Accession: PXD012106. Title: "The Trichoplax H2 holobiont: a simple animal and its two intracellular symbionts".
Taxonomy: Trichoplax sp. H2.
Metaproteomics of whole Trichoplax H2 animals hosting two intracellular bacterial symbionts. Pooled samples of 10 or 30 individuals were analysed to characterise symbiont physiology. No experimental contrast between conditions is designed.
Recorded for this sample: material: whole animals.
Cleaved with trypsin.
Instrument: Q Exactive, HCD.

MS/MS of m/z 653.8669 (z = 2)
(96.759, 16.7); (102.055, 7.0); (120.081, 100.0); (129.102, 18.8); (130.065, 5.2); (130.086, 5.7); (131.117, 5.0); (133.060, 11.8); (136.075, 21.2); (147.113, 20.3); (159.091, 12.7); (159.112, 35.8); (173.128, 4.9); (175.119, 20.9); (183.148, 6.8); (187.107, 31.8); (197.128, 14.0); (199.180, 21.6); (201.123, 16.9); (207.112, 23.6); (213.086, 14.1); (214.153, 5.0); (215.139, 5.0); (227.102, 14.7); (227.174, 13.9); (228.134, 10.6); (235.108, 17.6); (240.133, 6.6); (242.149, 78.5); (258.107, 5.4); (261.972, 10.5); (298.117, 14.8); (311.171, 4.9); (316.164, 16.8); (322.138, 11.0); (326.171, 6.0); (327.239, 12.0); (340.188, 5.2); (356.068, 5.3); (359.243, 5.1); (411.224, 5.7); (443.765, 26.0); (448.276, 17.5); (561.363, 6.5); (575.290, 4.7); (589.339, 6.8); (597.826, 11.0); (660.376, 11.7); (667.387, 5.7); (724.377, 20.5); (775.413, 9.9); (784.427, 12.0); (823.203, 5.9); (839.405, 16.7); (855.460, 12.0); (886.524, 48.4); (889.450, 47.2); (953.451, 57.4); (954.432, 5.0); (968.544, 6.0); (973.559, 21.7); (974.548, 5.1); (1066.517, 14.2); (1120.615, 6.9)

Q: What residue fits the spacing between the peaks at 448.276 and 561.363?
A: Observed 113.087, residue mass 113.084, matched to leucine or isoleucine (L/I).

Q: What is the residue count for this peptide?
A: 12 amino acid residues.

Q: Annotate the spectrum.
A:
- 120.081: Imm-F
- 886.524: y8
- 159.112: a2
- 187.107: b2
- 443.765: y8^2
- 973.559: y9
- 147.113: y1
- 129.102: y1-H2O
- 448.276: y4
- 316.164: b3-H2O
- 322.138: internal-SFS
- 1120.615: y10
- 561.363: y5
- 326.171: internal-PDI
- 130.086: y1-NH3

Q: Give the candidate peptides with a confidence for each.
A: {"VSFSPDIITLSK": "99%"}
Likely co-fragmented peptide: AGLINDAFM[+15.9949]LAR [z=2] - y1 175.119, b3 242.149, y3 359.243, y6 724.377, y7 839.405, y8 953.451